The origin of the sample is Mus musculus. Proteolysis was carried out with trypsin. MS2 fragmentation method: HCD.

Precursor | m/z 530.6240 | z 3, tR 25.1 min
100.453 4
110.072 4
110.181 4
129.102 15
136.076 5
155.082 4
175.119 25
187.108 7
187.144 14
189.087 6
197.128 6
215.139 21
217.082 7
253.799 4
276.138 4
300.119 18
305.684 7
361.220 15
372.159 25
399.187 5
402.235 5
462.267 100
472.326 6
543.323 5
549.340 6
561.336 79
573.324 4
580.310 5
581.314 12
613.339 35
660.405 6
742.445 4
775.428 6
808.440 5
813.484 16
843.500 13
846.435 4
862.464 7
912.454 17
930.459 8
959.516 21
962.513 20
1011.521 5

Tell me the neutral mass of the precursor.
A neutral mass of 1588.850 Da follows from (m/z − 1.00728) × 3.

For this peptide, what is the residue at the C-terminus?
Residue: arginine (R).

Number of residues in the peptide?
Residues: 14.

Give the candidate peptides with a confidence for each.
ELM[Oxidation]KLPSDVVTSVR [near certain]

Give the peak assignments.
175.119 -> y(1) | 187.108 -> int. SV | 189.087 -> int. TS | 215.139 -> a(2) | 276.138 -> int. M[Oxidation]K | 300.119 -> int. PSD | 361.220 -> y(3) | 372.159 -> b(3)-H2O | 399.187 -> int. PSDV | 462.267 -> y(4) | 543.323 -> y(5)-H2O | 561.336 -> y(5) | 613.339 -> b(5)-H2O | 660.405 -> y(6) | 775.428 -> y(7) | 862.464 -> y(8) | 912.454 -> b(8)-H2O | 930.459 -> b(8) | 959.516 -> y(9) | 1011.521 -> b(9)-H2O

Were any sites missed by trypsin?
1, on the C-terminal side of K4.

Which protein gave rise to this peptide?
Ornithine aminotransferase, mitochondrial (Oat, P29758), residues 359 to 372.

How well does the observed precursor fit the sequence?
Expected m/z 530.6238; deviation +0.5 ppm.

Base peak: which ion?
The signal at m/z 462.267 corresponds to y(4), namely the last 4 residues (TSVR), charge 1+.